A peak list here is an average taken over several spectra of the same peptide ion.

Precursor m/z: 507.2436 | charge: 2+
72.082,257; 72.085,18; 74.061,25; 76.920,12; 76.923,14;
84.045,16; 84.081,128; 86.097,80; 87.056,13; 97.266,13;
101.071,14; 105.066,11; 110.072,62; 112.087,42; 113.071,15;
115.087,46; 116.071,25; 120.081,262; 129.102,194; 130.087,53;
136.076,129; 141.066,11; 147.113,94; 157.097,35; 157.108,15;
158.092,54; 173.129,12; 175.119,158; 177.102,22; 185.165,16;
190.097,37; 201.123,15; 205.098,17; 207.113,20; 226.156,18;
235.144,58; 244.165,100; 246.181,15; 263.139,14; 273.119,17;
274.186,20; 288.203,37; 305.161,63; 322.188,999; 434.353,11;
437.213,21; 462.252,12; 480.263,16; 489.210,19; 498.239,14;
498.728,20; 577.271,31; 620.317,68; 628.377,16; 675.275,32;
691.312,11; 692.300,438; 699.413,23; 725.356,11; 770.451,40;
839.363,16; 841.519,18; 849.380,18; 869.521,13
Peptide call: FGTRDDFR
How sure: confident
PTMs: none
Calculated monoisotopic mass: 1012.4726 Da
Matched intensity: 55%
Bond coverage: 5 of 7
From protein: 1,4-alpha-glucan branching enzyme GlgB (glgB, P07762)
Position in protein: 312-319
Peak labels: y_1 (175.119); y_2 (322.188); y_3 (437.213); b_2 (205.098); b_4 (462.252); b_5 (577.271); b_6 (692.300); b_7 (839.363); y_1-H2O (157.108); y_1-NH3 (158.092); y_2-NH3 (305.161); y_5-NH3 (691.312); y_7-NH3 (849.380); b_6-NH3 (675.275); a_2 (177.102); precursor-H2O++ (498.239); precursor-NH3++ (498.728); imm. T (74.061); imm. R-NH3 (112.087); imm. F (120.081)

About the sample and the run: Sample from Escherichia coli. The technique used to fragment the peptides was HCD.